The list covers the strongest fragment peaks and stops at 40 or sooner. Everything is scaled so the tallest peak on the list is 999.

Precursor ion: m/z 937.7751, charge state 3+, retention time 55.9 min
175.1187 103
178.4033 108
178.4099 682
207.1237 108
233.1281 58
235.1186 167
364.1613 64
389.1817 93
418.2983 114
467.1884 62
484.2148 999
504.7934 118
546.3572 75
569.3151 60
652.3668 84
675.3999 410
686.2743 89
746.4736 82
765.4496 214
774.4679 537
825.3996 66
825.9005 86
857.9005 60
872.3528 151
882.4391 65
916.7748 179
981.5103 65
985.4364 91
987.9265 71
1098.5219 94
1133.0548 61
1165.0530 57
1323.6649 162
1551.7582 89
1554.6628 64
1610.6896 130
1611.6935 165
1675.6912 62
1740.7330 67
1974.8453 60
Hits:
1. [TMTpro]-LQEVPHEGPM[Oxidation]C[Carbamidomethyl]DLLWSDPDD[Dehydrated]R, 45%
2. [TMTpro]-LQEVPHEGPM[Oxidation]C[Carbamidomethyl]DLLWSDPD[Dehydrated]DR, 45%
Observed mass: 2810.303 Da
Fragment assignments (best match): {"y1": 175.1187, "int(PH-CO)": 207.1237, "int(PH)": 235.1186, "int(PHE)": 364.1613, "b1": 418.2983, "y4-NH3": 467.1884, "y4": 484.2148, "b6^2+": 504.7934, "b2": 546.3572, "b7^2+": 569.3151, "b3": 675.3999, "y6": 686.2743, "a4": 746.4736, "b4": 774.4679, "y7": 872.3528, "y8": 985.4364, "y9": 1098.5219, "y14-CH4SO": 1610.6896, "y14-CH4SO 13C": 1611.6935}

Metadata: Sample origin: Homo sapiens. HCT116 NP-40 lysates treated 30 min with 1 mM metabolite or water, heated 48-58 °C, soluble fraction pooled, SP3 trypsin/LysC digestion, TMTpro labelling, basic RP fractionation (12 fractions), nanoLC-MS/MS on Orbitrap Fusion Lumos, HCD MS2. Conditions of this sample: strain: HCT116; material: cell lysate; extract: soluble fraction after 48-58 °C heat gradient; multiplexed treatments: water control, O-acetyl-ADP-ribose, ADP-ribose, nicotinamide, NAD, AMP (1 mM each). Protease: trypsin. Acquisition details: instrument Orbitrap Fusion Lumos, fragmentation HCD.